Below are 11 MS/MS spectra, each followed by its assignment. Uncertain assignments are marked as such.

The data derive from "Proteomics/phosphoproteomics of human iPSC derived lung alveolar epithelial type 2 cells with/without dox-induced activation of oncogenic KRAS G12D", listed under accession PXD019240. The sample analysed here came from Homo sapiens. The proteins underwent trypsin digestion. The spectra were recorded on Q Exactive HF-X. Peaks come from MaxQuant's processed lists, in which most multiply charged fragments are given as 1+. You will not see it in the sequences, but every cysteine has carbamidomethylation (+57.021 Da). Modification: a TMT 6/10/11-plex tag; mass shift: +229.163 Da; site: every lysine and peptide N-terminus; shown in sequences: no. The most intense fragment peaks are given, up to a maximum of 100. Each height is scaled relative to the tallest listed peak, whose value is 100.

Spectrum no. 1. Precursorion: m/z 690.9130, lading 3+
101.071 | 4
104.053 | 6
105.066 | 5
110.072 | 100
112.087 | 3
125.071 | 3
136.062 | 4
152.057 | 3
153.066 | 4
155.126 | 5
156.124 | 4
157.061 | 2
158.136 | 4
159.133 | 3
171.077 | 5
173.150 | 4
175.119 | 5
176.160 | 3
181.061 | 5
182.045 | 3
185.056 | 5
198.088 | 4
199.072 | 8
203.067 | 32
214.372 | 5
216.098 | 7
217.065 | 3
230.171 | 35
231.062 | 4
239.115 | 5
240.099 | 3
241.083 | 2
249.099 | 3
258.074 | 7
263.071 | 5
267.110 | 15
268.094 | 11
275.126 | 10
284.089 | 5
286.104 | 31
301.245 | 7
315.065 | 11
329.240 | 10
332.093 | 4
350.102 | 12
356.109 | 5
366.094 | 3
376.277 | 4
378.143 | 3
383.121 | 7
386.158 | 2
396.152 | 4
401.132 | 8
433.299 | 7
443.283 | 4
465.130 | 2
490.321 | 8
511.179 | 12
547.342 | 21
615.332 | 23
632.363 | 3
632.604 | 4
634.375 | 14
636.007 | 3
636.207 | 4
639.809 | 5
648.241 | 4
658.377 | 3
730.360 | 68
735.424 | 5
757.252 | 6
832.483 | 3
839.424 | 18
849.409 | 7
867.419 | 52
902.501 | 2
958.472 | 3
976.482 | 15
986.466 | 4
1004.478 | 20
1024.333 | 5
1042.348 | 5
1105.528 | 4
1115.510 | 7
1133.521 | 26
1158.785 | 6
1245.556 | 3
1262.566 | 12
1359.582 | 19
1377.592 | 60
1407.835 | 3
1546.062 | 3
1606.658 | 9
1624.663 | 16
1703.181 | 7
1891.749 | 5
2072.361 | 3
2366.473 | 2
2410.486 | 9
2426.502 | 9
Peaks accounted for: 110.072: Imm-H, 730.360: b5, 1377.592: b10, 867.419: b6, 230.171: cleaved tag, 203.067: y2-H3PO4, 1133.521: b8, 615.332: b4, 1004.478: b7, 1359.582: b10-H2O, 839.424: a6, 976.482: a7, 267.110: internal HE, 511.179: internal HEED, 350.102: y3-H3PO4, 1262.566: b9, 329.240: b1, 275.126: internal HH, 849.409: b6-H2O, 301.245: a1, 1115.510: b8-H2O, 104.053: Imm-M, 263.071: internal DM[Oxidation], 239.115: internal HE-CO, 443.283: b2, 231.062: internal DD, 1105.528: a8, 986.466: b7-H2O, 396.152: internal HEE, 249.099: internal HE-H2O, 378.143: internal HEE-H2O, 465.130: y4-H3PO4
Best match: VNGDDHHEEDMDM[Oxidation]S[Phospho]D [0.99]
Mods: oxidation on M13 and phosphorylation on S14
Protein match: Serine/arginine-rich splicing factor 11 (SRSF11, Q05519)
Precursor neutral mass: 2069.717 Da

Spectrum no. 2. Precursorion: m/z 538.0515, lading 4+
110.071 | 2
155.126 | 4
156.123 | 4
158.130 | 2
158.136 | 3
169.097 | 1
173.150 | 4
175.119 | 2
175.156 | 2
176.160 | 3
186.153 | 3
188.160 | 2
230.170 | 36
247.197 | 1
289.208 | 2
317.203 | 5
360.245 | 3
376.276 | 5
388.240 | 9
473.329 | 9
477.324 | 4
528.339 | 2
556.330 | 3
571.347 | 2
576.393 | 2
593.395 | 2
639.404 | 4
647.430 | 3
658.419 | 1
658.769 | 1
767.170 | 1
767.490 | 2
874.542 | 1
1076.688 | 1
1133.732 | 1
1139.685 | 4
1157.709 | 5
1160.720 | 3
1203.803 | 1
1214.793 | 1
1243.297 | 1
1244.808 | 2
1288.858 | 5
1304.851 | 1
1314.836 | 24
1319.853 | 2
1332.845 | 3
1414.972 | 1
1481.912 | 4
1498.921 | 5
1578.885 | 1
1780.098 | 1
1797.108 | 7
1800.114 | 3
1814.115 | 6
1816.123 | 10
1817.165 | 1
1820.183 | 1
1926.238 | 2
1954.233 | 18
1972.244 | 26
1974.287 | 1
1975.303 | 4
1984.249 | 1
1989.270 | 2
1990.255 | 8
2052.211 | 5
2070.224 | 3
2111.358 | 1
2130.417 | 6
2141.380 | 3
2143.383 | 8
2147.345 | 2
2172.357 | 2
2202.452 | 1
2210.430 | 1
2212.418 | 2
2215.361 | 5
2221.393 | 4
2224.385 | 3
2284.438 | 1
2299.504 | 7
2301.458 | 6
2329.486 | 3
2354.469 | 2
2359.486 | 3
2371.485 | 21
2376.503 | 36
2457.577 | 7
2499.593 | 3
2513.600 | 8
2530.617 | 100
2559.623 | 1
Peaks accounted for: 230.170: cleaved tag, 1314.836: b6-H3PO4, 473.329: y2, 388.240: b2, 376.276: y1, 639.404: y4-H3PO4, 360.245: a2, 1214.793: b5-NH3, 1578.885: b8-H3PO4, 874.542: b4
Best match: ASKEKT[Phospho]PS[Phospho]PK [0.90]
Mods: phosphorylation on T6 and phosphorylation on S8
Protein match: Nuclear ubiquitous casein and cyclin-dependent kinase substrate 1 (NUCKS1, Q9H1E3)
Precursor neutral mass: 2148.177 Da

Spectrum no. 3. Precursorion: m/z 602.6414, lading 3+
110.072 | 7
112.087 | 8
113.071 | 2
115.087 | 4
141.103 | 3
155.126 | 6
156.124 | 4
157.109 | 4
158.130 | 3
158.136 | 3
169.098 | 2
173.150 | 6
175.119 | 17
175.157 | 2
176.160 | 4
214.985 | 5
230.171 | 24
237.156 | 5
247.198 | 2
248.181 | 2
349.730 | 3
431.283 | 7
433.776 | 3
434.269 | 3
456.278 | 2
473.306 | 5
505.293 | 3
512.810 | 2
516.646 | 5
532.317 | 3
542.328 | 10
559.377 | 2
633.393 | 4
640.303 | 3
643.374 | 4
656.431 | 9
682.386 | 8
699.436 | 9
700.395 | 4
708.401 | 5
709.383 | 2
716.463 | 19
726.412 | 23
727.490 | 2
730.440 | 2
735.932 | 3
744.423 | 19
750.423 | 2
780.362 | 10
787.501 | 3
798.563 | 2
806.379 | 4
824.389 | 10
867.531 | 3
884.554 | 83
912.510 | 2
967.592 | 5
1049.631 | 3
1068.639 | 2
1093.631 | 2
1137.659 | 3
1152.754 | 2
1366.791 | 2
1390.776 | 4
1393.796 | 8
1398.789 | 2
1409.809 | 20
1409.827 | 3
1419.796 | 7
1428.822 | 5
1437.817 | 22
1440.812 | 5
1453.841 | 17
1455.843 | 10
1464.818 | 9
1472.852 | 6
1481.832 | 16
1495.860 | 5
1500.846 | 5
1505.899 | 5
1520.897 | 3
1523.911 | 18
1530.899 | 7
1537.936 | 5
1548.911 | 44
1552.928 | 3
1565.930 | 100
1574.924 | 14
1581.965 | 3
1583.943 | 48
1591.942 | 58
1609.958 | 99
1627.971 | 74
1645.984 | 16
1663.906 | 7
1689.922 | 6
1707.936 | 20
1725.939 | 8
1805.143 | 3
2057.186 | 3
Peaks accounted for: 884.554: y6, 230.171: cleaved tag, 716.463: y4, 175.119: y1, 542.328: b3-H3PO4, 824.389: b5-H3PO4, 699.436: y4-NH3, 112.087: Imm-R-NH3, 473.306: b2, 237.156: b2^2+, 967.592: y7-H3PO4, 643.374: b4-H3PO4, 157.109: y1-H2O, 867.531: y6-NH3, 433.776: y6-H2O^2+, 787.501: y5, 640.303: b3, 434.269: y6-NH3^2+, 349.730: y4-H2O^2+, 1068.639: y8-H3PO4, 456.278: b2-NH3
Best match: SRS[Phospho]TT[Phospho]PAPKSR [0.98]
Mods: phosphorylation on S3 and phosphorylation on T5
Protein match: Serine/arginine repetitive matrix protein 2 (SRRM2, Q9UQ35)
Precursor neutral mass: 1804.902 Da

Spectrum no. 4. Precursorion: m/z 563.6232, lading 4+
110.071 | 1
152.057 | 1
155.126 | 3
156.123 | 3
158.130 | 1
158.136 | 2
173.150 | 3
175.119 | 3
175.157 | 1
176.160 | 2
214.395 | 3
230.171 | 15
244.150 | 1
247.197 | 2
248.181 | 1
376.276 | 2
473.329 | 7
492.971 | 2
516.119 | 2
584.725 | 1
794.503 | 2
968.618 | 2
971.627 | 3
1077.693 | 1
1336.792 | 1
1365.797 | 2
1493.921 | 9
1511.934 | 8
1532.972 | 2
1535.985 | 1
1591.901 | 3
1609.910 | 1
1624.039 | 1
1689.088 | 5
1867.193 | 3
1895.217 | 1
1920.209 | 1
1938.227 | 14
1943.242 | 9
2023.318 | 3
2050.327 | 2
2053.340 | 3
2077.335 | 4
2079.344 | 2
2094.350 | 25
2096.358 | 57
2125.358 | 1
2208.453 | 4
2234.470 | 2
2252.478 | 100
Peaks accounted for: 230.171: cleaved tag, 473.329: y2, 376.276: y1
Best match: TSKTTSKKPK [0.60]
Precursor neutral mass: 2250.464 Da

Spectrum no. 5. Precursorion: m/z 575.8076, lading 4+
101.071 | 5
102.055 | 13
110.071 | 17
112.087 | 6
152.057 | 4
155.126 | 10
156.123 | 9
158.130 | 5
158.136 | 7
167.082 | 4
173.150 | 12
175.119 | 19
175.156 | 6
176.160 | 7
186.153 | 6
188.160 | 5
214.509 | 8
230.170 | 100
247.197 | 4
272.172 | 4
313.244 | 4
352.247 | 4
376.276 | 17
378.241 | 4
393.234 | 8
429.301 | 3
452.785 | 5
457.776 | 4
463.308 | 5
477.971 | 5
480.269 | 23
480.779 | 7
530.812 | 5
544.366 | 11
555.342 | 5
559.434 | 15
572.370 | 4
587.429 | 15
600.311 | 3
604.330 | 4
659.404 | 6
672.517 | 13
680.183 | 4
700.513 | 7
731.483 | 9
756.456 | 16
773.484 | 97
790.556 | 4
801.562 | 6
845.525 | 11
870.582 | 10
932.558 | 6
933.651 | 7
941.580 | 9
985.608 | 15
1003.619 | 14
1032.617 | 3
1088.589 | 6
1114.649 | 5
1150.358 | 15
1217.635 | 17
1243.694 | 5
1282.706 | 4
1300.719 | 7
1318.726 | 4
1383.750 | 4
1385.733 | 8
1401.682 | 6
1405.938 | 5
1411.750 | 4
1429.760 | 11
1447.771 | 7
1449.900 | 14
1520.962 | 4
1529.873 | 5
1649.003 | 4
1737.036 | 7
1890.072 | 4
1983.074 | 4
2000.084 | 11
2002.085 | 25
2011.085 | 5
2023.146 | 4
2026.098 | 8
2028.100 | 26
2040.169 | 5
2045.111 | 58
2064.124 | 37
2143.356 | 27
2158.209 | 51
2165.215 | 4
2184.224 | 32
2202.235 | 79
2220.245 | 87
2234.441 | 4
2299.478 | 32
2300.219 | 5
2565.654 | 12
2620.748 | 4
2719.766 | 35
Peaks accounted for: 230.170: cleaved tag, 773.484: y5, 175.119: y1, 1217.635: y9, 756.456: y5-NH3, 985.608: b5-H3PO4, 559.434: a1, 587.429: b1, 672.517: a2, 102.055: Imm-E, 1429.760: b9-H3PO4, 870.582: b4-H3PO4, 700.513: b2, 1300.719: b8-H3PO4, 1088.589: y8, 112.087: Imm-R-NH3, 801.562: b3, 1401.682: y11-H3PO4, 659.404: y4-NH3, 1243.694: b7-H3PO4, 1114.649: b6-H3PO4, 2300.219: prec, 378.241: y5-H2O^2+, 572.370: y3-NH3, 600.311: y9-H2O^2+
Best match: KLTS[Phospho]DEEGEPSGKR [0.98]
Mods: phosphorylation on S4
Protein match: RNA polymerase-associated protein LEO1 (LEO1, Q8WVC0)
Precursor neutral mass: 2299.201 Da

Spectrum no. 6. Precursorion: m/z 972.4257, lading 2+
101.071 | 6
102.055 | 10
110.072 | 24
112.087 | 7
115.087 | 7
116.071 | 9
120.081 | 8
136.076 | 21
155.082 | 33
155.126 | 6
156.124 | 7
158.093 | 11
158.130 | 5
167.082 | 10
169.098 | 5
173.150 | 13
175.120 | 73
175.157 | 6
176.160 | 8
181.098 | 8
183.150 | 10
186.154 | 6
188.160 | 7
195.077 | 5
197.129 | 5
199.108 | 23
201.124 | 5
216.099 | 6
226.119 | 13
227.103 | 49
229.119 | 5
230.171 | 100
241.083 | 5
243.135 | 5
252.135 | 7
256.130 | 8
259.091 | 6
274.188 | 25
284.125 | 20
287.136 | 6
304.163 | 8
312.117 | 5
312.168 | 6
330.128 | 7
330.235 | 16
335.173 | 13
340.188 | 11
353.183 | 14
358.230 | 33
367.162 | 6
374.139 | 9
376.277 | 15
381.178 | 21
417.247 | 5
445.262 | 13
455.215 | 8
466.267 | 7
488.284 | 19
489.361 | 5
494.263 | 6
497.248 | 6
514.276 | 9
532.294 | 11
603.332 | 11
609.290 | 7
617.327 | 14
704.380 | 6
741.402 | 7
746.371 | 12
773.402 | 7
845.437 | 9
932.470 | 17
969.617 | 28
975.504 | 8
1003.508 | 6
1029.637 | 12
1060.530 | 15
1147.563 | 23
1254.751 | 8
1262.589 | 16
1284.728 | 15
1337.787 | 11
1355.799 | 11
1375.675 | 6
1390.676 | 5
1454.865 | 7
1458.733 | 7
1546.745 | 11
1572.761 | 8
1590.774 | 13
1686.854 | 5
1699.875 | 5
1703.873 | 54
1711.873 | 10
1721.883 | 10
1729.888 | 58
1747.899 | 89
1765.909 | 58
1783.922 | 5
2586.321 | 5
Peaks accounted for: 230.171: cleaved tag, 175.120: y1, 358.230: b1, 274.188: y2, 330.235: a1, 445.262: b2, 532.294: b3, 603.332: b4, 158.093: y1-NH3, 975.504: y11-H3PO4, 120.081: Imm-F, 773.402: b6-H3PO4, 741.402: y9-H3PO4, 112.087: Imm-R-NH3, 101.071: Imm-Q, 704.380: b5
Best match: QSSATS[Phospho]SFGGLGGGS[Phospho]VR [0.95]
Mods: phosphorylation on S6 and phosphorylation on S15
Protein match: Keratin, type I cytoskeletal 19 (KRT19, P08727)
Precursor neutral mass: 1942.837 Da

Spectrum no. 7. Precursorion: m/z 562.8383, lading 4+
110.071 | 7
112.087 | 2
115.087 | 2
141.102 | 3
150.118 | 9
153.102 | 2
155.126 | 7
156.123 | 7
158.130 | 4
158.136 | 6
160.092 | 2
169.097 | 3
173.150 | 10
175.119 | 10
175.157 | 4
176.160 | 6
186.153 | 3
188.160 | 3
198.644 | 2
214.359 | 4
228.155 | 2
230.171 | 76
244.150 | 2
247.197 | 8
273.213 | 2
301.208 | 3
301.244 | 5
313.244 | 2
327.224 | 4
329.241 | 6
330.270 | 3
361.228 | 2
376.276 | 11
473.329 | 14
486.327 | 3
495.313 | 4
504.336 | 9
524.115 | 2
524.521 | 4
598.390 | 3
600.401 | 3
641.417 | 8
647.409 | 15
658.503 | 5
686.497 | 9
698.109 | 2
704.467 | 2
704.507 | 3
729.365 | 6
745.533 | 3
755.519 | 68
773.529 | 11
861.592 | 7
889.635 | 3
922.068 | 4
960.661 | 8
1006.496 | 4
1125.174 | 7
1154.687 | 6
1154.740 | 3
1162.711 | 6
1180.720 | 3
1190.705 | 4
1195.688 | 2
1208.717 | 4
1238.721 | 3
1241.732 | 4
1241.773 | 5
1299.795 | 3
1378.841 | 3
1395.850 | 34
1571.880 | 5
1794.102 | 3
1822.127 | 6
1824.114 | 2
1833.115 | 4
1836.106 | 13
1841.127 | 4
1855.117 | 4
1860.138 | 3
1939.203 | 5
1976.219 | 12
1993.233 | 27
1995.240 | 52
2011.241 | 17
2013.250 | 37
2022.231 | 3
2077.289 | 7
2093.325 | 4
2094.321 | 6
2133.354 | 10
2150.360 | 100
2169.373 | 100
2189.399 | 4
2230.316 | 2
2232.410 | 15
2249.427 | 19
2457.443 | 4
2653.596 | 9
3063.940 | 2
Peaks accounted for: 230.171: cleaved tag, 755.519: b3-H3PO4, 1395.850: y9, 376.276: y1, 686.497: b2, 504.336: y2, 960.661: y4, 861.592: y3, 110.071: Imm-H, 329.241: b1, 1822.127: y11-H3PO4, 658.503: a2, 1241.773: y7, 301.244: a1, 1190.705: b8-H3PO4, 1154.740: y6, 486.327: y2-H2O
Best match: VKS[Phospho]PGSGHVKQK [0.98]
Mods: phosphorylation on S3
Protein match: Tripartite motif-containing protein 2 (TRIM2, Q9C040)
Precursor neutral mass: 2247.324 Da

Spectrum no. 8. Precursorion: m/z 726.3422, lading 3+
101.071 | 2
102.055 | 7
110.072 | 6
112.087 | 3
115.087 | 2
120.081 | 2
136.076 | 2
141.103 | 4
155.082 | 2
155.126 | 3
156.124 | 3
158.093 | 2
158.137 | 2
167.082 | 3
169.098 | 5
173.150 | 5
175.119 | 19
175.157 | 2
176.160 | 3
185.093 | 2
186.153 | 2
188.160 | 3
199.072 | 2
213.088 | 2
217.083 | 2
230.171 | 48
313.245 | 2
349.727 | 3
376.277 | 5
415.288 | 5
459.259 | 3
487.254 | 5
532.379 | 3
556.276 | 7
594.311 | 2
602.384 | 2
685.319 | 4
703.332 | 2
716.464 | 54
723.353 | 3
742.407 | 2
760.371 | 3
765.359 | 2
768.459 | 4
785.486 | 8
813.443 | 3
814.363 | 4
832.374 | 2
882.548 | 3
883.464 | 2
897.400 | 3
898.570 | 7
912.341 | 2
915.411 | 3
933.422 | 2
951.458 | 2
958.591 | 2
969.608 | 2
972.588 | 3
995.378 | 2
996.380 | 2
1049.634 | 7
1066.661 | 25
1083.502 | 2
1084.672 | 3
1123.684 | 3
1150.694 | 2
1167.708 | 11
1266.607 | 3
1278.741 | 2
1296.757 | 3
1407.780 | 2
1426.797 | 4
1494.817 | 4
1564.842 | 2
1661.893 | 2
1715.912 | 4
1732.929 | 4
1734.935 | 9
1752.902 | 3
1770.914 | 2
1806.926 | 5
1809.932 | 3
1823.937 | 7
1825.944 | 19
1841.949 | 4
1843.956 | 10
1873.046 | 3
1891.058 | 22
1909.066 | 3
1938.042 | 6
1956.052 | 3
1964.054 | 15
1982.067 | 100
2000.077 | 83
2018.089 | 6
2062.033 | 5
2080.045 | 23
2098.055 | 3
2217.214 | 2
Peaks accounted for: 716.464: y4, 230.171: cleaved tag, 1066.661: y8-H3PO4, 175.119: y1, 1167.708: y9-H3PO4, 785.486: y5-H3PO4, 556.276: b3-H3PO4, 102.055: Imm-E, 898.570: y6-H3PO4, 487.254: b2, 814.363: b5-H3PO4, 685.319: b4-H3PO4, 915.411: b6-H3PO4, 459.259: a2, 112.087: Imm-R-NH3, 532.379: y2, 349.727: y4-H2O^2+, 1296.757: y10-H3PO4, 1083.502: b8-H3PO4, 912.341: b5, 996.380: b6-H2O isotope, 969.608: y7-H3PO4, 883.464: y5, 158.093: y1-NH3, 995.378: b6-H2O, 602.384: y3-NH3
Best match: PCS[Phospho]EETPAIS[Phospho]PSKR [0.99]
Mods: phosphorylation on S3 and phosphorylation on S10
Protein match: Isoform 2 of Deoxyuridine 5'-triphosphate nucleotidohydrolase, mitochondrial (DUT, P33316-2)
Precursor neutral mass: 2176.005 Da

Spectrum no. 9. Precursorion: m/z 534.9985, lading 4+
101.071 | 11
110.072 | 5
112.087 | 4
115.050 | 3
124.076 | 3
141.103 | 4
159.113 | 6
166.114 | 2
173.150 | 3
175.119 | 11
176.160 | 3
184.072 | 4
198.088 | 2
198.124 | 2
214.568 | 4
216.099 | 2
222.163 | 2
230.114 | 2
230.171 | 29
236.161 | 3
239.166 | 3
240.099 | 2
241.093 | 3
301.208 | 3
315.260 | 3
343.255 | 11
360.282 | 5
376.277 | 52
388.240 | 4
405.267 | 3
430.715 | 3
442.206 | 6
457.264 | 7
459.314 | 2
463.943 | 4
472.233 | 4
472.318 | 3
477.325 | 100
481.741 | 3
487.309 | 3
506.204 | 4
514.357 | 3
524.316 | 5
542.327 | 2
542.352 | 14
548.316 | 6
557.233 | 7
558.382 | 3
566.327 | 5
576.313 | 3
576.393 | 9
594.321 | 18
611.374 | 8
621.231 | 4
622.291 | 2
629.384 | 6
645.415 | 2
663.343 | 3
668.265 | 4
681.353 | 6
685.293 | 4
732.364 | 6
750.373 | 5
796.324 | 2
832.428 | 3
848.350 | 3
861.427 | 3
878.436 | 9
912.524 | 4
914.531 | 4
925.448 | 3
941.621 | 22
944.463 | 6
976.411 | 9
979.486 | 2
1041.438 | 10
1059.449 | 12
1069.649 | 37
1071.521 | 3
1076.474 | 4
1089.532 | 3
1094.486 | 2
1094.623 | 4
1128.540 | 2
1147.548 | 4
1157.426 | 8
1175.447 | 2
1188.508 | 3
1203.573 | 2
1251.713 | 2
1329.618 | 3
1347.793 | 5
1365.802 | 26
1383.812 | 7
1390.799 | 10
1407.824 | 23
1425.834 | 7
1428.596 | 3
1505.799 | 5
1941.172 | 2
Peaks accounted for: 477.325: y2, 376.277: y1, 230.171: cleaved tag, 594.321: b4-H3PO4, 101.071: Imm-Q, 976.411: b7-H3PO4, 576.393: y3, 1157.426: b8-H2O, 457.264: b3-H3PO4, 681.353: b5-H3PO4, 110.072: Imm-H, 388.240: b2, 301.208: b1, 239.166: y2^2+, 558.382: y3-H2O, 848.350: b6-H3PO4, 459.314: y2-H2O, 1175.447: b8, 645.415: y4-H2O
Best match: ASS[Phospho]HSS[Phospho]QTQGGGSVTK [0.70]; alternatively ASSHS[Phospho]S[Phospho]QTQGGGSVTK [0.20]
Protein match: Prelamin-A/C (LMNA, P02545)
Precursor neutral mass: 2135.965 Da

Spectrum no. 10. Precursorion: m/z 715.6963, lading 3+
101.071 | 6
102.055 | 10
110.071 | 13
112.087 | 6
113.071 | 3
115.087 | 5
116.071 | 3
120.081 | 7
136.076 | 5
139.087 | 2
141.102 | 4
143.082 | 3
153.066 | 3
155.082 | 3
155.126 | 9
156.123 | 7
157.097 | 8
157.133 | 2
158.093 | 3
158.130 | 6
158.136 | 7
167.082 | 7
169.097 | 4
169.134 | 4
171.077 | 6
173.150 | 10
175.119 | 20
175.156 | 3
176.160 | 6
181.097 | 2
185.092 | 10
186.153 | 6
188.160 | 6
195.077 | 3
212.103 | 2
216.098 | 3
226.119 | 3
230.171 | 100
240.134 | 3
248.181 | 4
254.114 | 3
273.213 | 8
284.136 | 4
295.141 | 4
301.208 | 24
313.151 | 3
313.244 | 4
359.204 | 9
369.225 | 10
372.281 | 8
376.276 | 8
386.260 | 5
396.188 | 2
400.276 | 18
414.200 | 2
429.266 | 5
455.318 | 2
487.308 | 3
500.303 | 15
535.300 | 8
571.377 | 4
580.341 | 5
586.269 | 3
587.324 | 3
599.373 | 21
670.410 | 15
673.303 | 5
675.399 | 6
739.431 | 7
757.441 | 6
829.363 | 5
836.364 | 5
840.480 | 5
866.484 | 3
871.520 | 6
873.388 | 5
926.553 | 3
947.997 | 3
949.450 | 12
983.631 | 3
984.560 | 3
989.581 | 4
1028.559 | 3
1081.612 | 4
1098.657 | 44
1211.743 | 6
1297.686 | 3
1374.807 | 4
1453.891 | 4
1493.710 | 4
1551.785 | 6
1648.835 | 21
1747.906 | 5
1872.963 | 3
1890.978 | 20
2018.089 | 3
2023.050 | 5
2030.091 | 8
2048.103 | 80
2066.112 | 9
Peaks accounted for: 230.171: cleaved tag, 1098.657: b6, 301.208: b1, 175.119: y1, 400.276: b2, 949.450: y11-H3PO4, 102.055: Imm-E, 273.213: a1, 372.281: a2, 112.087: Imm-R-NH3, 1211.743: b7, 136.076: Imm-Y, 673.303: y9-H3PO4, 836.364: y10-H3PO4, 1374.807: b8, 158.093: y1-NH3, 983.631: b5, 586.269: y8-H3PO4
Best match: AVPKEDIYSGGGGGGS[Phospho]R [0.75]; alternatively AVPKEDIYS[Phospho]GGGGGGSR [0.25]
Protein match: Heterogeneous nuclear ribonucleoprotein A0 (HNRNPA0, Q13151)
Precursor neutral mass: 2144.067 Da

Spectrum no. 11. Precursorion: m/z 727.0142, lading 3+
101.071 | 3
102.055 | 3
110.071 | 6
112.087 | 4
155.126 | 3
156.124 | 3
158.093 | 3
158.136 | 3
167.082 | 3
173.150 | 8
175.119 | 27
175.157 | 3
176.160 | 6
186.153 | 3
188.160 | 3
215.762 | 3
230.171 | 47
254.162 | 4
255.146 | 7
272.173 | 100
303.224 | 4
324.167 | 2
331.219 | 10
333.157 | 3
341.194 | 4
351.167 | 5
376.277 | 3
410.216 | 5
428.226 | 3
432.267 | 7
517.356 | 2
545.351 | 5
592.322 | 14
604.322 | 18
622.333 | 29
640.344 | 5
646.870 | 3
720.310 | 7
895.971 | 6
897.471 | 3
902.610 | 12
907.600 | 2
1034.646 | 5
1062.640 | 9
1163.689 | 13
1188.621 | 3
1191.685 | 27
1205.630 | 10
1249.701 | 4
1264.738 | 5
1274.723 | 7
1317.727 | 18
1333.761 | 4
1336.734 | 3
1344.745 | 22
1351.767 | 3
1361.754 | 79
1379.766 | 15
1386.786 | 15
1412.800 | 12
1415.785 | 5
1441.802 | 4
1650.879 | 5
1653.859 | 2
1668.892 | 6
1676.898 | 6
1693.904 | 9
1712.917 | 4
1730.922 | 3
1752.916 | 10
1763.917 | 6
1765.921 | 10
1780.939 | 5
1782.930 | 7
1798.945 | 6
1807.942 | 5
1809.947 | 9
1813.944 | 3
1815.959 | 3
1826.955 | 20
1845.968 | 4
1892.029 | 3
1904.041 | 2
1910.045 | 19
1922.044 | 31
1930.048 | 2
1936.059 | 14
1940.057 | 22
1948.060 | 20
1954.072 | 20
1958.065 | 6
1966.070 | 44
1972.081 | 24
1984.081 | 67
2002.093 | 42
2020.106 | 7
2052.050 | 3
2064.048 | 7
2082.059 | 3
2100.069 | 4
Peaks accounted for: 272.173: y2, 1361.754: b8-H3PO4, 230.171: cleaved tag, 622.333: y6-H3PO4, 1191.685: b6, 175.119: y1, 1163.689: a6, 902.610: b4, 331.219: b1, 1062.640: b5, 720.310: y6, 432.267: b2, 255.146: y2-NH3, 1274.723: b7-H2O, 1034.646: a5, 545.351: b3, 112.087: Imm-R-NH3, 254.162: y2-H2O, 341.194: y3-H3PO4, 303.224: a1, 158.093: y1-NH3, 646.870: b7^2+, 102.055: Imm-E, 428.226: y4-H3PO4, 517.356: a3
Best match: TTIKCETS[Phospho]PPSS[Phospho]PR [0.90]
Mods: phosphorylation on S8 and phosphorylation on S12
Protein match: Liprin-alpha-1 (PPFIA1, Q13136)
Precursor neutral mass: 2178.021 Da